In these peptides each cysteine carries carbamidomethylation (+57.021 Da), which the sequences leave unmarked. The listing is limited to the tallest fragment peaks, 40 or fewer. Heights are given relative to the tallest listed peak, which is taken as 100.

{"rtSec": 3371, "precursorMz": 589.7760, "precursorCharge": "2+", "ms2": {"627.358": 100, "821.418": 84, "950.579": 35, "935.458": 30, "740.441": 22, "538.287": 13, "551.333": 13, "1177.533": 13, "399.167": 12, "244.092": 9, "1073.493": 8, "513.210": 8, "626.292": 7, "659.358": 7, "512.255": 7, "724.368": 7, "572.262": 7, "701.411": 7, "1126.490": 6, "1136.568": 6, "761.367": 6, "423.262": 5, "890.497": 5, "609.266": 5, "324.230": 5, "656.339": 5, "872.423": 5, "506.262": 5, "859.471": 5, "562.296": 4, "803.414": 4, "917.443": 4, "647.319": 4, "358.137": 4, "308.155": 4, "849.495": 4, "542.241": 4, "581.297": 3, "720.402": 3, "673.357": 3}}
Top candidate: DQNPWDLYK (prob. 99%)
Mods: none
Molecular formula: C54H75N13O17
Backbone bonds with an ion: 5 of 8
Observed mass: 1177.537 Da
Annotated peaks: b2 = 244.092, b3 = 358.137, int. PWD = 399.167, y3 = 423.262, int. NPWD = 513.210, y4 = 538.287, y5 = 724.368, y6-H2O = 803.414, y6 = 821.418, y7-H2O = 917.443, y7 = 935.458

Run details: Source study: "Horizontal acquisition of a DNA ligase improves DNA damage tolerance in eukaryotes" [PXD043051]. Source organism: Adineta vaga. Sample details: material: whole animal soluble protein extract. The enzyme used for digestion was trypsin. Acquired on timsTOF Pro.